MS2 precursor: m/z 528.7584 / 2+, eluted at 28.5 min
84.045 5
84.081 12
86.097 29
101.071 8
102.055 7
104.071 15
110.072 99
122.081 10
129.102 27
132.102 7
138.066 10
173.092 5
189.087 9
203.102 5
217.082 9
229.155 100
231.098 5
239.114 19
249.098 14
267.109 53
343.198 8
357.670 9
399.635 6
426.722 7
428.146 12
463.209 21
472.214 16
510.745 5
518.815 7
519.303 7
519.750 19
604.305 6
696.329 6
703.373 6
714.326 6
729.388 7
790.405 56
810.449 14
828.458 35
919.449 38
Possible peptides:
1. HESVSRNDL (very strong, 99%)
PTMs: none
Formula: C42H69N15O17
Calculated monoisotopic mass: 1055.4996 Da
Explained intensity: 54%
Bond coverage: 5 of 8
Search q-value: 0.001
Protein match: Ankyrin repeat and SOCS box protein 2 (ASB2, Q96Q27)
Location: 243-251
Precursor neutral mass: 1055.502 Da
Stretches of unproven order: S5-D8
Peak identities:
84.045 5 immonium E-H2O
84.081 12 unassigned
86.097 29 immonium L/I
101.071 8 unassigned
102.055 7 immonium E
104.071 15 unassigned
110.072 99 immonium H
122.081 10 unassigned
129.102 27 unassigned
132.102 7 y1+
138.066 10 unassigned
173.092 5 unassigned
189.087 9 ES-CO internal
203.102 5 unassigned
217.082 9 ES internal
229.155 100 unassigned
231.098 5 unassigned
239.114 19 a2+
249.098 14 b2-H2O+
267.109 53 b2+
343.198 8 unassigned
357.670 9 unassigned
399.635 6 unassigned
426.722 7 unassigned
428.146 12 unassigned
463.209 21 b8++
472.214 16 unassigned
510.745 5 unassigned
518.815 7 unassigned
519.303 7 unassigned
519.750 19 precursor-H2O++
604.305 6 y5+
696.329 6 unassigned
703.373 6 y6+
714.326 6 unassigned
729.388 7 unassigned
790.405 56 y7+
810.449 14 unassigned
828.458 35 unassigned
919.449 38 y8+

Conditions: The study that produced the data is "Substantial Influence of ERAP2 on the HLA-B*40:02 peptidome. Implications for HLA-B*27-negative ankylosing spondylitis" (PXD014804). Taxon: Homo sapiens. The study asks how the aminopeptidase ERAP2 shapes the peptide repertoire presented by HLA-B*40:02, an MHC class I allele linked to ankylosing spondylitis. HLA-B*40:02-bound peptides from wild-type and CRISPR ERAP2-knockout C1R-B*40:02 transfectant cells were compared by label-free quantitative LC-MS/MS, with three independent preparations per cell line. Conditions of this sample: strain: HMy2.C1R transfected with HLA-B*40:02; material: B lymphoblastoid cells; extract: HLA class I-bound peptides (W6/32 immunoaffinity, acid elution). No enzymatic digestion preceded the measurement of these peptides. Fragmentation: HCD; instrument: Q Exactive.